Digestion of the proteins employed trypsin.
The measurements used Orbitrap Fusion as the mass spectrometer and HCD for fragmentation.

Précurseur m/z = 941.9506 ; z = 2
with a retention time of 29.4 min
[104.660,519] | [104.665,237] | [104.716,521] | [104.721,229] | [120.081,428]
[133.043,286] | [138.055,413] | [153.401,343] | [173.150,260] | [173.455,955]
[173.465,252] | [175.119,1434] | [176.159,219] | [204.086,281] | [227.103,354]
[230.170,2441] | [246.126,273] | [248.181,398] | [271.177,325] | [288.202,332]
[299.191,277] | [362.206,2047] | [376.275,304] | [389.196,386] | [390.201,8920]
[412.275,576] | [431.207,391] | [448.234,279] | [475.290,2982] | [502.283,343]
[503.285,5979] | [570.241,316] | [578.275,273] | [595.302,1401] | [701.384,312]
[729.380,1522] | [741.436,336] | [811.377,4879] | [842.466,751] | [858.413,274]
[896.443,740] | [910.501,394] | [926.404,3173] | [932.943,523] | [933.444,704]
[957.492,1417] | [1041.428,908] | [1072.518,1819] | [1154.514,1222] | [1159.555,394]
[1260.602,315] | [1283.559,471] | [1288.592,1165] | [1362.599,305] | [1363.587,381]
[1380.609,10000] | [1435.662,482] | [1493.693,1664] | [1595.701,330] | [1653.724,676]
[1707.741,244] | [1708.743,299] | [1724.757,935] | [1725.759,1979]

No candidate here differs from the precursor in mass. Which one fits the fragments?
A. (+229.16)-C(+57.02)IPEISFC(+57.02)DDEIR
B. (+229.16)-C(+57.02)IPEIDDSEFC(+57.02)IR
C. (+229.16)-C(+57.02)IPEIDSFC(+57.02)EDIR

Pick B, (+229.16)-C(+57.02)IPEIDDSEFC(+57.02)IR.

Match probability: 99%
Peaks accounted for: y1+ (175.119) | y2+ (288.202) | y3+ (448.234) | y4+ (595.302) | y6+ (811.377) | y7+ (926.404) | y8+ (1041.428) | y9+ (1154.514) | y10+ (1283.559) | y11+ (1380.609) | y12+ (1493.693) | b1+ (390.201) | b2+ (503.285) | b4+ (729.380) | b5+ (842.466) | b6+ (957.492) | b7+ (1072.518) | b8+ (1159.555) | b9+ (1288.592) | b10+ (1435.662) | b11+ (1595.701) | y2-NH3+ (271.177) | y3-NH3+ (431.207) | y4-NH3+ (578.275) | y11-H2O+ (1362.599) | y11-NH3+ (1363.587) | a1+ (362.206) | a2+ (475.290) | a4+ (701.384) | a9+ (1260.602) | prec-H2O++ (932.943) | int. PE (227.103) | int. PEIDD (570.241) | immonium F (120.081) | immonium C(cam) (133.043) | whole tag (230.170) | prec-H2O++ iso1 (933.444)